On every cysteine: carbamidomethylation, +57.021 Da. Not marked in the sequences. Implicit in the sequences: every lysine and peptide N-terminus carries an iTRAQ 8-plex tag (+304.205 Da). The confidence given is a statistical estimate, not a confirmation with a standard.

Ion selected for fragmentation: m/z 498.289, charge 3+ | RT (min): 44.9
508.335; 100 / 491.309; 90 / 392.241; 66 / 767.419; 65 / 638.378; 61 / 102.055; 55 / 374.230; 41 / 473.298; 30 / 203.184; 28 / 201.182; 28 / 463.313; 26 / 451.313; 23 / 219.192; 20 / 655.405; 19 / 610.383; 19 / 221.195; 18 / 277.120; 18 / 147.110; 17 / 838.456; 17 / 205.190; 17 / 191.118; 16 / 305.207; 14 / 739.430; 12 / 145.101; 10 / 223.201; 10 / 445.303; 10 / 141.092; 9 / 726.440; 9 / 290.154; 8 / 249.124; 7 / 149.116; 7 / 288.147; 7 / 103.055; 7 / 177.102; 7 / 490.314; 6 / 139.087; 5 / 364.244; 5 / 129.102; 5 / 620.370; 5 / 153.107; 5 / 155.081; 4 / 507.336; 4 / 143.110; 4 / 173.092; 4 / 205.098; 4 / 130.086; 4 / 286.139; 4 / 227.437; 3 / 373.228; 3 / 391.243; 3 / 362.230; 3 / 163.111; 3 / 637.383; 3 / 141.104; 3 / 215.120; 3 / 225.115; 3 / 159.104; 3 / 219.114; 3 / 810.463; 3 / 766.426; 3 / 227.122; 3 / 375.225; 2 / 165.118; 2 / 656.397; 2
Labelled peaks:
y1 451.313
y2 508.335
y3 655.405
y4 726.440
b1 392.241
b2 491.309
b3 638.378
b4 767.419
b5 838.456
b2-H2O 473.298
b3-H2O 620.370
a1 364.244
a2 463.313
a3 610.383
a5 810.463
FG-CO internal 177.102
FG internal 205.098
imm. E 102.055
Proposed sequence: SVFEAFGK
ID confidence: almost certain
Alternatives: n/a
Modified residues: only the fixed ones
Elemental formula: C56[13C]14H109N15[15N]2O18
Share of listed intensity explained: 60%
Cleavages seen: 7 of 7
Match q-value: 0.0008
Precursor neutral mass: 1491.845 Da
Residues the ladder does not order: none

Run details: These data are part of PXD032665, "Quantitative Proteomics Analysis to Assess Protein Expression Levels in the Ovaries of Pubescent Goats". Source organism: Capra hircus. The sample: strain: Anhui white goat; material: ovary; itraq mix: prepubertal and pubertal ovaries. Proteins were proteolysed with trypsin. Data acquired on Q Exactive HF.